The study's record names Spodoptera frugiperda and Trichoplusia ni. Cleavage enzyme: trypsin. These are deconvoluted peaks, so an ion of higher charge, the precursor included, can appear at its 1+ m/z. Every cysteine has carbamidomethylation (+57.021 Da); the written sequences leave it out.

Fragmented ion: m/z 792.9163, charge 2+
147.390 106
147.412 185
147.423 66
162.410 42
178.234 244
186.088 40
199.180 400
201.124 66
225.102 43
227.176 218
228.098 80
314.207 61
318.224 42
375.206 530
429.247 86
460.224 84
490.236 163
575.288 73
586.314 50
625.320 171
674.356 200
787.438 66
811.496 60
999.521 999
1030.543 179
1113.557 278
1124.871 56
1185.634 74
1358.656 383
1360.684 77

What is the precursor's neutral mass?
1583.818 Da = 2 × (m/z − 1.00728).

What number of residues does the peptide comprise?
It contains 15 residues.

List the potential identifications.
LLSSANPDIAIDPMK, very high

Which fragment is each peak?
{"186.088": "internal-AN", "199.180": "a2", "201.124": "internal-LS", "227.176": "b2", "314.207": "b3", "375.206": "y3", "490.236": "y4", "586.314": "b6", "625.320": "internal-PDIAID", "674.356": "y6", "787.438": "y7", "999.521": "y9", "1113.557": "y10", "1358.656": "y13"}

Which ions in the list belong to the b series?
b2, b3 and b6.

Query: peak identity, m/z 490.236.
At m/z 490.236 the ion is y4, which denotes the last 4 residues (DPMK), charge 1+.

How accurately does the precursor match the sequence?
The computed m/z is 792.9187; the error is therefore -3.1 ppm.

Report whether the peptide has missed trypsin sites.
No missed cleavages.